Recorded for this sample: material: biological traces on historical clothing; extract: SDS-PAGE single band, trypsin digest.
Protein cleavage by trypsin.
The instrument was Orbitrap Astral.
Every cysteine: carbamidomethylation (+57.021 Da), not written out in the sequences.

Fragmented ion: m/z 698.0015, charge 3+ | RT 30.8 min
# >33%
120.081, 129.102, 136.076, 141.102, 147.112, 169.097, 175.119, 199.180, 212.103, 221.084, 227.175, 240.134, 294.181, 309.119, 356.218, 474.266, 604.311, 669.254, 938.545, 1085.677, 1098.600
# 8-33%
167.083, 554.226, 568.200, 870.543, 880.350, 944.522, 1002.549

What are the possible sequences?
M[+15.9949]KDYDPNNPGNILFYFK
Match confidence: near certain

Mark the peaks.
120.081: immonium F
129.102: y1-H2O+
136.076: immonium Y
147.112: y1+
199.180: internal IL-CO
212.103: internal PN
227.175: internal IL
294.181: y2+
554.226: b4+
604.311: y4+
669.254: b5+
880.350: b7+
944.522: y7+
1098.600: y9+

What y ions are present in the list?
y1, y2, y4, y7 and y9.

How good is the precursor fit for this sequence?
Calc. m/z 697.9997, error +2.6 ppm.

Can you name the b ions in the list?
b4, b5 and b7.